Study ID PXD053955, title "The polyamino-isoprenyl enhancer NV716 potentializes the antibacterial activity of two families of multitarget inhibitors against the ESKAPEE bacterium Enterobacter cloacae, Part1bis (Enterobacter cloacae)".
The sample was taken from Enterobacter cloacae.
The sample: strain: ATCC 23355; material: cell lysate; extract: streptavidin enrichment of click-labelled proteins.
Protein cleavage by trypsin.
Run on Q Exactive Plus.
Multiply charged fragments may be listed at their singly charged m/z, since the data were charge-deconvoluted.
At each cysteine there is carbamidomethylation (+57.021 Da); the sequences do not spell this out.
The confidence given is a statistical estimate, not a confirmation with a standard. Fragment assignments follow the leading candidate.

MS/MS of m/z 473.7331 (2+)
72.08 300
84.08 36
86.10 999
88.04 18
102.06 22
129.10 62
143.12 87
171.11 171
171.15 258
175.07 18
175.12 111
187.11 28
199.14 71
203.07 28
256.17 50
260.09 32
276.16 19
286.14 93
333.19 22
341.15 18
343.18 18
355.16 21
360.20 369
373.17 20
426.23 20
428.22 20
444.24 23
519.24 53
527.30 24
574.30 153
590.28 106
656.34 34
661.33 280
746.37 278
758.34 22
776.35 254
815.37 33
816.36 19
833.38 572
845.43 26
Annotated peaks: 175.12 y1; 360.20 y3; 574.30 y5; 661.33 y6; 776.35 y7; 833.38 y8; 171.11 b2; 286.14 b3; 373.17 b4; 343.18 y3-NH3; 758.34 y7-H2O; 815.37 y8-H2O; 355.16 b4-H2O; 143.12 a2; 175.07 internal DS-CO; 187.11 internal SV; 203.07 internal DS; 260.09 internal GDS; 72.08 imm. V; 86.10 imm. L/I; 88.04 imm. D; 816.36 y8-H2O isotope
Peptide: LGDSVDGQR
Match confidence: near certain
Modifications: none; Formula: C37H63N13O16; Explained intensity: 76%; Bond coverage: 6 of 8; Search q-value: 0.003; Organism: Enterobacter cloacae; Precursor neutral mass: 945.452 Da